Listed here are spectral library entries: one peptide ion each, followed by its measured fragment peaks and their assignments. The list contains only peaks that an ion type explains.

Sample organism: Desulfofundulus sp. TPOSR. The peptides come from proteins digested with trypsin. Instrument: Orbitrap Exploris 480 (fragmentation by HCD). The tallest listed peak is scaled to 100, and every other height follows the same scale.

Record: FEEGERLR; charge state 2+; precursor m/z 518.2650
102.0553 Th / 10 (immonium E)
112.0873 Th / 13 (immonium R-NH3)
120.0814 Th / 100 (immonium F)
175.1199 Th / 72 (y1)
249.1253 Th / 66 (a2)
277.1194 Th / 45 (b2)
288.2041 Th / 13 (y2)
315.6898 Th / 61 (y5++)
380.2109 Th / 93 (y6++)
444.3060 Th / 16 (y3)
444.7341 Th / 22 (y7++)
509.7565 Th / 27 (parent-NH3++)
613.3428 Th / 38 (y5-NH3)
742.3895 Th / 79 (y6-NH3)
748.3298 Th / 20 (b6)
759.4096 Th / 20 (y6)
833.4231 Th / 12 (a7)
861.4191 Th / 16 (b7)
871.4316 Th / 38 (y7-NH3)
888.4504 Th / 12 (y7)
How sure: 0.90